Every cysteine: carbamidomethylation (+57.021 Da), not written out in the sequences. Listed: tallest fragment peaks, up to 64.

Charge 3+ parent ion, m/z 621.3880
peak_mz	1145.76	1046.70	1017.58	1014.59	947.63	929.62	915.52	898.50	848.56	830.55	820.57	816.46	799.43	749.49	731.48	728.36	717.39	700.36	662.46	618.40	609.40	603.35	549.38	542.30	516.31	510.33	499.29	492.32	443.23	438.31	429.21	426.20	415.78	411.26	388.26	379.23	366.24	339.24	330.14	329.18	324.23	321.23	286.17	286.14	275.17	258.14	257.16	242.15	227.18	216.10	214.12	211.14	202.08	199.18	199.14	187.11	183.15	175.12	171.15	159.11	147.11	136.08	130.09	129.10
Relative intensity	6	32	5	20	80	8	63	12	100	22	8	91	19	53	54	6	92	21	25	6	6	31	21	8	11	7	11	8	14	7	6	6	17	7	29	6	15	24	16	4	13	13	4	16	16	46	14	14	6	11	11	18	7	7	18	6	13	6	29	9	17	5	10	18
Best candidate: KPIPLLSVVVVNSQLQK (prob. 99%)
Molecular formula: C86H152N22O23 | Precursor mass error: +1.1 ppm | Intensity explained: 93% | From protein: Acyl-coenzyme A thioesterase THEM4 (Them4, Q3UUI3) | Organism: Mus musculus
Explained peaks: y1+ 147.11; y2+ 275.17; y3+ 388.26; y4+ 516.31; y5+ 603.35; y6+ 717.39; y7+ 816.46; y8+ 915.52; y9+ 1014.59; b3+ 339.24; b5+ 549.38; b6+ 662.46; b7+ 749.49; b8+ 848.56; b9+ 947.63; b10+ 1046.70; b11+ 1145.76; y1-H2O+ 129.10; y1-NH3+ 130.09; y2-H2O+ 257.16; y2-NH3+ 258.14; y4-NH3+ 499.29; y6-NH3+ 700.36; y7-NH3+ 799.43; y8-NH3+ 898.50; b3-H2O+ 321.23; b7-H2O+ 731.48; b7-H2O++ 366.24; b8-H2O+ 830.55; b8-H2O++ 415.78; b9-H2O+ 929.62; a8+ 820.57; int SV-CO 159.11; int VV-CO 171.15; int PI-CO 183.15; int SV 187.11; int VV 199.14; int LL-CO 199.18; int NS 202.08; int PI 211.14; int VN 214.12; int SQ 216.10; int LL 227.18; int QL 242.15; int IPL 324.23; int SQL 329.18; int NSQ 330.14; int PLLS 411.26; int VNSQ 429.21; int NSQL 443.23; int PLLSVV 609.40

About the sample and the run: Biological source: Mus musculus. The sample: genotype: wild type. Digest: trypsin. Fragmentation: HCD; instrument: Q Exactive Plus.